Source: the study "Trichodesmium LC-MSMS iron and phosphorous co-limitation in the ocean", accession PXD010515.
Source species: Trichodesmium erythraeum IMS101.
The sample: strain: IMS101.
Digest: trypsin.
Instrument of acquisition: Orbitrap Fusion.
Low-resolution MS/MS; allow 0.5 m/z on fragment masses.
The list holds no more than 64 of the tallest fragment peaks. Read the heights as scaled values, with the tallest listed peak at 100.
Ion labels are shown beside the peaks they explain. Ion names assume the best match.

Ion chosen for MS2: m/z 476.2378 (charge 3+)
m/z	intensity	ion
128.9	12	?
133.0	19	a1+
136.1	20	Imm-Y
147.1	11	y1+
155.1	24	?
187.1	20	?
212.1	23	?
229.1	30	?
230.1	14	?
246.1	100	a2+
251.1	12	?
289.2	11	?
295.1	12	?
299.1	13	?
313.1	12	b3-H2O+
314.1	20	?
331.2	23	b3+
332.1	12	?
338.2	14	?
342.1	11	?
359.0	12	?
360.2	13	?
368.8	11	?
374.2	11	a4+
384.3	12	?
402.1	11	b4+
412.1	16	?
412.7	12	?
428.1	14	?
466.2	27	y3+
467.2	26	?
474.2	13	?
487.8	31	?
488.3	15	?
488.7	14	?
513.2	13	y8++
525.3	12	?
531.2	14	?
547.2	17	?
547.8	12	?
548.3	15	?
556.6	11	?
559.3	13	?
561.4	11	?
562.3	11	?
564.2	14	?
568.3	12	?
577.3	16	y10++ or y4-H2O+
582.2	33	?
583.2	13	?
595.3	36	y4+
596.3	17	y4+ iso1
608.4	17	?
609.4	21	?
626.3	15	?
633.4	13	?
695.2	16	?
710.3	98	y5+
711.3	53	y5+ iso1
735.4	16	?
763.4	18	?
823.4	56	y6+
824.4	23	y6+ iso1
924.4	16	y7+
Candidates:
#1 C(cam)IGATTIDEYRK, probability 50%
#2 C(cam)IGATTLDEYRK, probability 50%
These differ only by I and L, which have the same mass.
Precursor neutral mass: 1425.692 Da